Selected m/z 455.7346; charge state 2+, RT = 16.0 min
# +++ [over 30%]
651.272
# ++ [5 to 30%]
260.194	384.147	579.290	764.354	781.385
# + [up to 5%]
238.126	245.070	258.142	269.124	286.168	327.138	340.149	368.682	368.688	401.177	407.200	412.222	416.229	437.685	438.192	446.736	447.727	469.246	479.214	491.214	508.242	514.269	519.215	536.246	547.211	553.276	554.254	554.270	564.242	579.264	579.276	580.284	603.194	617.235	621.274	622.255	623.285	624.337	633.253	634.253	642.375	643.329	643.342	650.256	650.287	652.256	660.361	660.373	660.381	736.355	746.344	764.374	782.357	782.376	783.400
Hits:
* SYREDLK 95%
Modifications: none
Molecular formula: C39H63N11O14
Monoisotopic mass: 909.4556 Da
Precursor error: -1.0 ppm
Bonds covered: 6 of 6
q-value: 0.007
Protein match: Phosphoserine phosphatase (NEF87_004048, A0ABY6HWM6)
Species: Candidatus Lokiarchaeum
Neutral mass: 909.455 Da
Order not shown by the fragments: none
Fragment assignments: 651.272 [b5], 764.354 [b6], 260.194 [y2], 401.177 [int(RED)], 536.246 [b4], 564.242 [int(YRED)], 634.253 [b5-NH3], 407.200 [b3], 643.342 [y5-NH3], 519.215 [b4-NH3], 660.373 [y5], 446.736 [prec-H2O++], 746.344 [b6-H2O], 412.222 [y6++], 633.253 [b5-H2O]

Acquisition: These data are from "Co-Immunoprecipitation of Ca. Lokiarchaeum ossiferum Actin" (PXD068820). This one is from Candidatus Lokiarchaeum ossiferum. Sample conditions: material: formaldehyde-crosslinked cell lysate; treatment: anti-Lokiactin antibody pull-down; extract: immunoprecipitation, on-bead digest. Protein digestion was performed with trypsin. Run on timsTOF HT.